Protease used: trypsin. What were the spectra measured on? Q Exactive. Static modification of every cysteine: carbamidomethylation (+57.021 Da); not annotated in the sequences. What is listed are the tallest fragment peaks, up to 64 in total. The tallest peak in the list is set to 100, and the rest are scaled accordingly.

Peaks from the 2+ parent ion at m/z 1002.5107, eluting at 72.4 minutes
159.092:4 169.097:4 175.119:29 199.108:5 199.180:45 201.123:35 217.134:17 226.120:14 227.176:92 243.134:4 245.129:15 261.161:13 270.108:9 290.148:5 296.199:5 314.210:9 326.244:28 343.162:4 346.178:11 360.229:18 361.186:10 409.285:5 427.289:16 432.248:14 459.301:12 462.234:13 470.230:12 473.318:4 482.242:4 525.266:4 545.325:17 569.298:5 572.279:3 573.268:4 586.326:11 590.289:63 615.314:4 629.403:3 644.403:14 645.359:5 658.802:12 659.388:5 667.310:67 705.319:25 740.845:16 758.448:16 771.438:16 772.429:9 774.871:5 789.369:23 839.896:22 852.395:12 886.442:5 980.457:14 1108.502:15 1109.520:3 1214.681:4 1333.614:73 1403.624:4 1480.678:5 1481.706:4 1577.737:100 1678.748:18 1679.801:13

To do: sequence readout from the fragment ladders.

For the precursor at m/z 1002.5107 in charge state 2+, the neutral mass is 2003.007 Da.

Start at 19.018 (water plus a proton) and follow the y series from the C-terminus:
y1 175.119: +156.101 = R
y2 290.148: +115.029 = D
y3 361.186: +71.038 = A
y4 462.234: +101.048 = T
y5 590.289: +128.055 = Q
y6 705.319: +115.030 = tentatively D
y7 852.395: +147.076 = F
y8 980.457: +128.062 = Q
y9 1108.502: +128.045 = Q
y11 1333.614: +225.112 = a gap that fits P + Q (order open)
y12 1480.678: +147.064 = F
y13 1577.737: +97.059 = P
From the final y ion to the whole peptide (MH+): 426.28 = an open gap

Take a proton (1.007) as the start and read the b series from the N-terminus:
b2 227.176: +226.169 = tentatively L/I + L/I
b3 326.244: +99.068 = V
b4 427.289: +101.045 = T

What the steps support is [226.169]VTPF[225.112]QQF[115.030]QTADR; they leave the rest open.

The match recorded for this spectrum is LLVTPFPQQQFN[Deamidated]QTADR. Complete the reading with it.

The gap of 226.169 is LL, calculated 226.168.
The gap of 225.112 is PQ, calculated 225.111.
The gap of 115.030 is N[Deamidated], calculated 115.027.
Calculated mass 2003.011 Da; observed 2003.007 Da.

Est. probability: 99%
Identified fragments: 175.12 (y_1), 290.15 (y_2), 361.19 (y_3), 462.23 (y_4), 590.29 (y_5), 705.32 (y_6), 852.40 (y_7), 980.46 (y_8), 1108.50 (y_9), 1333.61 (y_11), 667.31 (y_11++), 1480.68 (y_12), 740.85 (y_12++), 1577.74 (y_13), 789.37 (y_13++), 839.90 (y_14++), 227.18 (b_2), 326.24 (b_3), 427.29 (b_4), 572.28 (y_5-H2O), 573.27 (y_5-NH3), 658.80 (y_11-NH3++), 409.29 (b_4-H2O), 199.18 (a_2), 199.11 (int TP), 201.12 (int VT), 217.13 (int PF-CO), 226.12 (int PQ), 245.13 (int PF), 296.20 (int LVT-H2O), 314.21 (int LVT), 346.18 (int TPF)